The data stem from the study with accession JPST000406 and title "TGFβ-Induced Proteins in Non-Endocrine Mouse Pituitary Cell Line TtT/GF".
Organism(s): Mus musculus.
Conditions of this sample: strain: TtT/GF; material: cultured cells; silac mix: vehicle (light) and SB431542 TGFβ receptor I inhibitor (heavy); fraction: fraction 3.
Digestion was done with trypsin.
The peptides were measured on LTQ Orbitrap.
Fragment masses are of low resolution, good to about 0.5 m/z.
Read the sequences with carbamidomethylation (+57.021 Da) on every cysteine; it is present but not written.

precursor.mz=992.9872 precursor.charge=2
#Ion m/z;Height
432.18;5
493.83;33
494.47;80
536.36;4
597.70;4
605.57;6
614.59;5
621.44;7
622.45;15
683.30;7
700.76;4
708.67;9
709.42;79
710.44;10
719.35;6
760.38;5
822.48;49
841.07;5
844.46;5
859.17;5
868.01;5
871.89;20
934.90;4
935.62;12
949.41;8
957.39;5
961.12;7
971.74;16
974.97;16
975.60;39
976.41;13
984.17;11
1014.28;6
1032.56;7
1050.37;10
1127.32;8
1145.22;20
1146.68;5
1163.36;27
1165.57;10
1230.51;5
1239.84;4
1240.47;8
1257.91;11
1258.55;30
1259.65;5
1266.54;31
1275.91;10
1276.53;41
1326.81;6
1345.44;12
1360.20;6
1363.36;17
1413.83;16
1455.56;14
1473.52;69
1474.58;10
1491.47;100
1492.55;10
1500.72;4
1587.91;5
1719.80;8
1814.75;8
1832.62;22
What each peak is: y4 494.47; y5 622.45; y6 709.42; y7 822.48; y8 935.62; y10 1165.57; y11 1266.54; y12 1413.83; y13 1500.72; y14 1587.91; y15^2+ 868.01; y16^2+ 949.41; b6 719.35; b9 1050.37; b10 1163.36; b11 1276.53; b12 1363.36; b13 1491.47; b15 1719.80; b16 1832.62; b11-H2O 1258.55; b12-H2O 1345.44; b13-H2O 1473.52; b16-H2O 1814.75; p-H2O^2+ 984.17; y6 M+1 710.44; b11-H2O M+1 1259.65; b13 M+1 1492.55
Best candidate: SYFSSFTDDIISQPMLK(+6) - firm
Mods: a heavy SILAC label on K17; Precursor mass error: +0.2 ppm; Cleavages seen: 14 of 16; Measured neutral mass: 1983.960 Da